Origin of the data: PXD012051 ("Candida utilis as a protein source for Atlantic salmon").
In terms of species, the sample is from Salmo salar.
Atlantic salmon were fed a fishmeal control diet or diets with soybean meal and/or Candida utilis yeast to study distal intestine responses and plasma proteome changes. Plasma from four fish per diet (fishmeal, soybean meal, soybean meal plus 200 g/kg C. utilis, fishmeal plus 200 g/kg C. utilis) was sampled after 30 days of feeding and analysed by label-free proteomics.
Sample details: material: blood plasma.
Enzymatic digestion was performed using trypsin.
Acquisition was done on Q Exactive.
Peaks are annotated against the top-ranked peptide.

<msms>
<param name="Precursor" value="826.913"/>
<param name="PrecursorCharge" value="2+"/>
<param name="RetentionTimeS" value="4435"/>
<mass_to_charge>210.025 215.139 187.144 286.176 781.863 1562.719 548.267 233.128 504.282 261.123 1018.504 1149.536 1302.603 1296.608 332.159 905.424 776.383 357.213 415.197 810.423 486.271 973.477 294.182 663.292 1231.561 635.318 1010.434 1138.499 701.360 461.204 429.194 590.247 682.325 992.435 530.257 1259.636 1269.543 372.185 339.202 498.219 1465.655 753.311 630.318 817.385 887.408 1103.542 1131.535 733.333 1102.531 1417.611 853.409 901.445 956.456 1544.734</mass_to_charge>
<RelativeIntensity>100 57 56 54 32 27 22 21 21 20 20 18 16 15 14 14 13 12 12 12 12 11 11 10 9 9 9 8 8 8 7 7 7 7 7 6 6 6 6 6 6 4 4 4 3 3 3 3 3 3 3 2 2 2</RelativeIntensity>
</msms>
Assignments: 339.202 = b3-H2O | 357.213 = b3 | 372.185 = y3-H2O | 486.271 = b4-H2O | 504.282 = b4 | 530.257 = y5-H2O | 548.267 = y5 | 635.318 = b5 | 663.292 = y6 | 776.383 = y7 | 887.408 = y8-H2O | 905.424 = y8 | 1018.504 = y9 | 1131.535 = y10-H2O | 1149.536 = y10 | 1296.608 = y11
Call: IDKFMLELDGTENK
Confidence in the match: 99%
Modified residues: none; Monoisotopic mass: 1651.8127 Da; Share of listed intensity explained: 25%; Bonds covered: 7 of 13; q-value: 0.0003